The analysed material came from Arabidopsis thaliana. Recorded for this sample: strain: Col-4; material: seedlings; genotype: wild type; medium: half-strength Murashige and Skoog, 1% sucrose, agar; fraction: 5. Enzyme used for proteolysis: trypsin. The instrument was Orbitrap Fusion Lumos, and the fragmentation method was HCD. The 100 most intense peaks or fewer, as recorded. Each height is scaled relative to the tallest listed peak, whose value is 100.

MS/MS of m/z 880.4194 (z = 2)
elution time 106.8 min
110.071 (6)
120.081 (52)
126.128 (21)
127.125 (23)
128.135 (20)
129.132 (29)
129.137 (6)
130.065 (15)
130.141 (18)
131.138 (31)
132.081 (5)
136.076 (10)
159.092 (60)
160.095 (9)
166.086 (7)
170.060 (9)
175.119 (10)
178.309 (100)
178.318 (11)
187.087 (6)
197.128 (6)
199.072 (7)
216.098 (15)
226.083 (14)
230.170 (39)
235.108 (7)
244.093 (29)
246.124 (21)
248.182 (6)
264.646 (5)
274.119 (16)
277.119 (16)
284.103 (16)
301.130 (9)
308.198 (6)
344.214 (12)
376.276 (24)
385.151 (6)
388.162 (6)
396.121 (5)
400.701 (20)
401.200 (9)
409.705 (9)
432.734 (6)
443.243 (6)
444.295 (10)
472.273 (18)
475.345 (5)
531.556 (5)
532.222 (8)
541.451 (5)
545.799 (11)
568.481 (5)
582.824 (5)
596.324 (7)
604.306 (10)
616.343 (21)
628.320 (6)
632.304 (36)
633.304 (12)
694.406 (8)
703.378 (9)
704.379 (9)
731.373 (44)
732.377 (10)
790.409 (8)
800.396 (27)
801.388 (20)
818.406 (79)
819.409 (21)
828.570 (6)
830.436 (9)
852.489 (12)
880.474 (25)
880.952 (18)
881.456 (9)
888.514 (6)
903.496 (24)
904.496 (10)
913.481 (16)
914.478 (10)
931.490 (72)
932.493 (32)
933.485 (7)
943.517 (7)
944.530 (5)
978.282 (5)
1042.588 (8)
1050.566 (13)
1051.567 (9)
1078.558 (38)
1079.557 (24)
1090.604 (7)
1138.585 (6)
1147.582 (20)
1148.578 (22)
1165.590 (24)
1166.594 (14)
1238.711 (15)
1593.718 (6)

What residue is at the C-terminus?
Phenylalanine, i.e. F.

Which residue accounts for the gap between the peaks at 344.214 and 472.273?
A difference of 128.059 is observed; it matches glutamine (Q), residue mass 128.059.

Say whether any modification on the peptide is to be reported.
Reportable modification: yes; a TMT 6/10/11-plex tag on the N-terminus and carbamidomethylation on C3.

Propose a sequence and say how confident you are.
[+229.1629]-NQC[+57.0215]VSLFSWNEF (0.99)

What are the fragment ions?
166.086 y1; 344.214 b1; 472.273 b2; 632.304 b3; 731.373 b4; 818.406 b5; 931.490 b6; 1078.558 b7; 1165.590 b8; 277.119 y2-H2O; 800.396 b5-H2O; 913.481 b6-H2O; 1147.582 b8-H2O; 604.306 a3; 703.378 a4; 790.409 a5; 903.496 a6; 1050.566 a7; 216.098 internal NE-CO; 226.083 internal NE-H2O; 235.108 internal FS; 244.093 internal NE; 246.124 internal SW-CO; 274.119 internal SW; 301.130 internal WN; 388.162 internal SWN; 120.081 immonium F; 159.092 immonium W; 230.170 tag ion; 126.128 tag reporter; 127.125 tag reporter; 128.135 tag reporter; 129.132 tag reporter; 129.137 tag reporter; 130.141 tag reporter; 131.138 tag reporter; 160.095 immonium W 13C; 633.304 b3 13C; 732.377 b4 13C; 819.409 b5 13C; 904.496 a6 13C; 914.478 b6-H2O 13C; 932.493 b6 13C; 1051.567 a7 13C; 1079.557 b7 13C; 1148.578 b8-H2O 13C; 1166.594 b8 13C

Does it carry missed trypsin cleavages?
None.

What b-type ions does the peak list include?
b1, b2, b3, b4, b5, b6, b7 and b8.

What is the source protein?
Long chain acyl-CoA synthetase 2 (LACS2, Q9XIA9), residues 195 to 206 (not unique: other genes encoding it, 2).